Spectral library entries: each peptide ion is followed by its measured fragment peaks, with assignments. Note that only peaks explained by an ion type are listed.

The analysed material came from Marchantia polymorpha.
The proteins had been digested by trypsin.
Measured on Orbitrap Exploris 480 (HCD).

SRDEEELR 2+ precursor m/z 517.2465
158.092 24 y1-NH3
175.119 85 y1
227.113 32 b2-NH3
244.139 13 b2
288.203 100 y2
359.164 16 b3
417.245 18 y3
465.218 15 y7-NH3 2+
488.210 22 b4
508.242 14 precursor-H2O 2+
508.737 10 precursor-NH3 2+
546.287 14 y4
617.250 32 b5
675.330 18 y5
718.300 43 a6
746.292 100 b6
790.356 50 y6
831.380 20 a7
859.375 22 b7
Match confidence: near certain, 99%

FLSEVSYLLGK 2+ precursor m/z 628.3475
120.081 100 imm(F)
129.102 9 y1-H2O
130.086 5 y1-NH3
136.075 8 imm(Y)
147.112 7 y1
173.128 5 int(LS-CO)
183.113 4 int(LS-H2O)
189.086 5 int(SE-CO)
201.123 10 int(LS)
204.134 13 y2
217.082 7 int(SE)
229.117 5 int(EV)
233.164 75 a2
251.103 4 int(SY)
261.159 18 b2
298.139 9 int(SEV-H2O)
316.150 8 int(SEV)
317.218 16 y3
348.191 4 b3
364.185 8 int(SYL)
430.301 10 y4
593.365 6 y5
680.397 16 y6
779.465 12 y7
908.508 6 y8
977.528 3 y9-H2O
995.539 36 y9
1108.621 3 y10
Match confidence: near certain, 99%

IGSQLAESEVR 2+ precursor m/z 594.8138
143.118 5 a2
145.060 3 int(GS)
171.112 21 b2
175.119 12 y1
198.087 4 int(SQ-H2O)
201.086 3 int(AE)
214.155 3 int(QL-CO)
216.097 20 int(SQ)
240.134 3 b3-H2O
242.150 2 int(QL)
255.108 6 int(GSQ-H2O)
257.160 9 y2-NH3
258.145 5 b3
273.119 10 int(GSQ)
274.187 20 y2
311.170 3 int(SQL-H2O)
329.181 4 int(SQL)
358.208 4 a4
368.192 10 b4-H2O
386.202 12 b4
403.229 3 y3
457.240 11 y8-H2O 2+
471.291 3 a5
473.234 2 y4-NH3
490.261 24 y4
499.287 3 b5
500.755 2 y9-H2O 2+
529.264 2 y10-H2O 2+
585.806 2 precursor-H2O 2+
601.293 4 y5-H2O
619.303 33 y5
672.331 3 y6-H2O
673.314 2 y6-NH3
690.340 100 y6
785.414 2 y7-H2O
803.424 71 y7
914.456 11 y8-NH3
931.482 10 y8
1018.514 15 y9
1057.526 3 y10-H2O
1058.512 6 y10-NH3
1075.536 54 y10
Match confidence: near certain, 99%

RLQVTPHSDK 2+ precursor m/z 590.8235
129.102 52 y1-H2O
130.086 19 y1-NH3
147.112 52 y1
207.123 17 int(PH-CO)
235.119 17 int(PH)
262.139 27 y2
290.682 23 b5-H2O 2+
331.157 8 y3-H2O
349.171 76 y3
398.249 9 b3
416.742 57 b7 2+
437.178 16 int(PHSD)
460.257 35 b8 2+
469.322 19 a4
486.228 10 y4
497.318 14 b4
508.766 21 b9-H2O 2+
509.261 15 b9-NH3 2+
517.772 84 b9 2+
565.274 11 y5-H2O
570.370 19 a5
580.356 24 b5-H2O
581.340 16 b5-NH3
581.819 57 precursor-H2O 2+
583.281 37 y5
598.366 100 b5
804.482 36 a7
832.477 65 b7
919.513 12 b8
1034.533 13 b9
Match confidence: near certain, 99%